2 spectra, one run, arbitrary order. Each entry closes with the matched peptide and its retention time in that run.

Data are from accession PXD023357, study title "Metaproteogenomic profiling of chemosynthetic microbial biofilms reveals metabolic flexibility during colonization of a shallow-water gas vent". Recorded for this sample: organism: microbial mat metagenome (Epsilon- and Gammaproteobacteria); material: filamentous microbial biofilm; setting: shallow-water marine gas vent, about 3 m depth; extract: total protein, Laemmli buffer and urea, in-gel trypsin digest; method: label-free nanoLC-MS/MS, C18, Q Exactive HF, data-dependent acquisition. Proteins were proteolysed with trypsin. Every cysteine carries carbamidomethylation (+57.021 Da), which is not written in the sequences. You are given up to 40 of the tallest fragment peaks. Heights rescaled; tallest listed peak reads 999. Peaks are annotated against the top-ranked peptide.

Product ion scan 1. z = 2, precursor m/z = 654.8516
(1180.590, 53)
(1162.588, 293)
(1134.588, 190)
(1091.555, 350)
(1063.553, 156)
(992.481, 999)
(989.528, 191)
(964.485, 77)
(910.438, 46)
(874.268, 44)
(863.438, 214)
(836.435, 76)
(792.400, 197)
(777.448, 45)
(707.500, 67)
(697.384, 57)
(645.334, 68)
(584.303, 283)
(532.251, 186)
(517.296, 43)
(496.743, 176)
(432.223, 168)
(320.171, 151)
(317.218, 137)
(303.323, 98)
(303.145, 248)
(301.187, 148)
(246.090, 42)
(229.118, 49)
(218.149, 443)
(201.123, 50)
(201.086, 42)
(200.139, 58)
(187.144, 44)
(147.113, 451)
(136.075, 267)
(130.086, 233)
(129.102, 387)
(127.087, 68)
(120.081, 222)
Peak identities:
mz,ion
147.113,y1 +K
218.149,y2 +A
317.218,y3 +V
517.296,y5 +AE
777.448,y7 +LF
989.528,y9 +PD
320.171,b2 +YR
532.251,b4 +PD
645.334,b5 +L
792.400,b6 +F
863.438,b7 +A
432.223,b7(2+)
992.481,b8 +E
496.743,b8(2+)
1091.555,b9 +V
1162.588,b10 +A
129.102,y1-H2O
130.086,y1-NH3
200.139,y2-H2O
201.123,y2-NH3
303.145,b2-NH3
964.485,a8
1063.553,a9
1134.588,a10
201.086,int(AE)
229.118,int(DL)
120.081,immonium F
136.075,immonium Y
Candidates, best first:
1. YRPDLFAEVAK - 99%
Eluted at 105.4 min

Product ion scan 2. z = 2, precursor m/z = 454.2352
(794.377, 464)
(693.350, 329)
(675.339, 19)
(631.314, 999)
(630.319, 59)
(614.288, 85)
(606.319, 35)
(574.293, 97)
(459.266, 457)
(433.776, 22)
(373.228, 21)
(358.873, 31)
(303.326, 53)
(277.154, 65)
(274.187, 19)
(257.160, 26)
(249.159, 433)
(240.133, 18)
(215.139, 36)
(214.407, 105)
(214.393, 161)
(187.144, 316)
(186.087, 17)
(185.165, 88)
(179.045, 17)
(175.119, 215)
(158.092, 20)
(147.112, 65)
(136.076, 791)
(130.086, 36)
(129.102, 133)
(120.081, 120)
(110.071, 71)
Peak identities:
mz,ion
175.119,y1 +R
274.187,y2 +V
459.266,y4 +GQ
574.293,y5 +N[+0.9840]
631.314,y6 +G
794.377,y7 +Y
277.154,b2 +IY
158.092,y1-NH3
257.160,y2-NH3
614.288,y6-NH3
249.159,a2
186.087,int(GQ)
136.076,immonium Y
Candidates, best first:
1. IYGN[+0.9840]GQVR - 99%
Eluted at 37.6 min